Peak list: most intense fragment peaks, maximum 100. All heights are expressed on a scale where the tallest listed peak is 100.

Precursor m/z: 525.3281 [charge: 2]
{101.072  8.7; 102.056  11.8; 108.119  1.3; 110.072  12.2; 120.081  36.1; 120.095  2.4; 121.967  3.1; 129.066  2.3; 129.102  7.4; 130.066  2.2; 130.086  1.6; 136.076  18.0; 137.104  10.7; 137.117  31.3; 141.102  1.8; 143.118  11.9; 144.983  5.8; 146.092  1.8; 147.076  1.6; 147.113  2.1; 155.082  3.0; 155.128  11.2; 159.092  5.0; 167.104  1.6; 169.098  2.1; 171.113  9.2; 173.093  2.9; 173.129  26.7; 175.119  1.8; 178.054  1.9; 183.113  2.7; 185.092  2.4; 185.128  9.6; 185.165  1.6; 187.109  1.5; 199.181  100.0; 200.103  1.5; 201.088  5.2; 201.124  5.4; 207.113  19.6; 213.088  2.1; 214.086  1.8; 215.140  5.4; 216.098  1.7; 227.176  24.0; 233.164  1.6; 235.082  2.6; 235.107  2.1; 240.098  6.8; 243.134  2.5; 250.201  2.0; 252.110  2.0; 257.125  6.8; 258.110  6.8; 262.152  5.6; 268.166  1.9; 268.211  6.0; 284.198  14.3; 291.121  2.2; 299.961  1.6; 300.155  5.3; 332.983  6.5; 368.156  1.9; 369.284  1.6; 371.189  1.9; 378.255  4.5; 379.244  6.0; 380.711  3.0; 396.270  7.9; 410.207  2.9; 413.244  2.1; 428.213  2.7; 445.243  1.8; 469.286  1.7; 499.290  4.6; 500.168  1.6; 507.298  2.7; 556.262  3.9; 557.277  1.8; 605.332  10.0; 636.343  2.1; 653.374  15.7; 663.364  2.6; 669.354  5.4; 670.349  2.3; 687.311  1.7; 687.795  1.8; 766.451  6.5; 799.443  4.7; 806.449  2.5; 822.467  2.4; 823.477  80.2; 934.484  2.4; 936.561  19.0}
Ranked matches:
1) ILGLEQQLK(+8.01) (confidence 99%)
Modified residues: a heavy SILAC label on K9
Formula: C41[13C]6H84N10[15N]2O14
Error: +4.2 ppm
Explained intensity: 57%
Bond coverage: 7 of 8
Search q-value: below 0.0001
Explained peaks: 101.072 imm Q, 102.056 imm E, 137.117 y1-H2O, 143.118 internal-LG-CO, 155.128 y1, 171.113 internal-LG, 199.181 a2, 215.140 internal-LE-CO, 227.176 b2, 240.098 internal-EQ-H2O, 243.134 internal-LE, 250.201 y2-H2O, 257.125 internal-QQ, 258.110 internal-EQ, 268.211 y2, 284.198 b3, 300.155 internal-GLE, 379.244 y3-NH3, 396.270 y3, 428.213 internal-GLEQ, 507.298 y4-NH3, 636.343 y5-NH3, 653.374 y5, 766.451 y6, 806.449 y7-NH3, 823.477 y7, 936.561 y8

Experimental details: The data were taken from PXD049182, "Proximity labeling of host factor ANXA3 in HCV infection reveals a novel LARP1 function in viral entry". The sample was digested using trypsin. Spectra were recorded on Q Exactive using HCD fragmentation.